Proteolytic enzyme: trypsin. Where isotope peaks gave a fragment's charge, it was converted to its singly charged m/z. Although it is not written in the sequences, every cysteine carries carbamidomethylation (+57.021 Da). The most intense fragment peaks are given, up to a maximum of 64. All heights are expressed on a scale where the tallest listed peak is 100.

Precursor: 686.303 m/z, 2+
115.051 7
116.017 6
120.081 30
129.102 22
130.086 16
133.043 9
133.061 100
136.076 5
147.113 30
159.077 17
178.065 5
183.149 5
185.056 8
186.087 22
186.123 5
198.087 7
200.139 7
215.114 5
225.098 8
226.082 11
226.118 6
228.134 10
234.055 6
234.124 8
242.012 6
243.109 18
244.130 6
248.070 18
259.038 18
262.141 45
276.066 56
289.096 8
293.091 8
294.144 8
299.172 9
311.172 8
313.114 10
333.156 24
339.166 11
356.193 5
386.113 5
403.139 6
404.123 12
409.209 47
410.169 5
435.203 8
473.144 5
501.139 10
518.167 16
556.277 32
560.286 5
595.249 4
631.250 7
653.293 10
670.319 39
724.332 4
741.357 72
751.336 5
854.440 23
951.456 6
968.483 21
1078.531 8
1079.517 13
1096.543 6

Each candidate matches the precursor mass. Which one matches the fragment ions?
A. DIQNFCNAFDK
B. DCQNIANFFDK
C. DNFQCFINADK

Answer B: DCQNIANFFDK. b and y ions matched: 3 for A, 13 for B and 2 for C.

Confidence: near certain
Peak assignments:
ion	m/z
F immonium	120.081
y1-H2O	129.102
y1-NH3	130.086
C(cam) immonium	133.043
y1	147.113
int AN	186.087
int NI-CO	200.139
int QN-CO	215.114
int NI	228.134
int QN	243.109
y2-H2O	244.130
a2	248.070
y2	262.141
b2	276.066
int CQ	289.096
int NIA	299.172
int ANF	333.156
int QNI	356.193
b3-H2O	386.113
int CQN	403.139
b3	404.123
y3	409.209
int FFD	410.169
b4-NH3	501.139
b4	518.167
y4	556.277
b5	631.250
y5-NH3	653.293
y5	670.319
y6-NH3	724.332
y6	741.357
y7	854.440
y8-NH3	951.456
y8	968.483
y9-H2O	1078.531
y9-NH3	1079.517
y9	1096.543